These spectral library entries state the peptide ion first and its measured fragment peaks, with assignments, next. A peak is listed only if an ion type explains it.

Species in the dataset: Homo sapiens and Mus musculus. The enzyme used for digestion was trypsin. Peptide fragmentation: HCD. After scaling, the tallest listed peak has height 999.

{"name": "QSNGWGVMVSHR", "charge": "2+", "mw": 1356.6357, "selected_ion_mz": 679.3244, "peaks": [[110.071, 254, "H immonium"], [159.092, 473, "W immonium"], [175.119, 317, "y1"], [198.087, 100, "b2-H2O"], [216.098, 114, "b2"], [370.136, 158, "b4-NH3"], [399.211, 270, "y3"], [498.284, 136, "y4"], [556.218, 96, "b5-NH3"], [613.232, 126, "b6-NH3"], [629.320, 445, "y5"], [670.322, 625, "precursor-H2O++"], [670.812, 223, "precursor-NH3++"], [728.381, 164, "y6"], [785.408, 999, "y7"], [971.486, 193, "y8"], [1028.504, 297, "y9"], [1142.554, 249, "y10"], [1229.582, 135, "y11"]]}
Probability correct: 99%

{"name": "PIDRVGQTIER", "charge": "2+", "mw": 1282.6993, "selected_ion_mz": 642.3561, "peaks": [[112.087, 88, "R-NH3 immonium"], [175.119, 999, "y1"], [183.149, 350, "a2"], [211.144, 86, "b2"], [287.135, 84, "y2-NH3"], [304.162, 87, "y2"], [417.246, 116, "y3"], [434.236, 120, "b8++"], [479.774, 768, "y8++"], [482.273, 113, "b4"], [537.290, 85, "y9++"], [546.288, 124, "b10-H2O++"], [620.344, 163, "b6-H2O"], [633.352, 307, "precursor-H2O++"], [633.845, 783, "precursor-NH3++"], [703.369, 281, "y6"], [766.412, 87, "b7"], [802.442, 241, "y7"], [867.469, 100, "b8"], [980.548, 105, "b9"], [1056.540, 293, "y9-NH3"], [1081.593, 123, "a10"], [1109.593, 514, "b10"], [1169.623, 118, "y10-NH3"]]}
Probability correct: 99%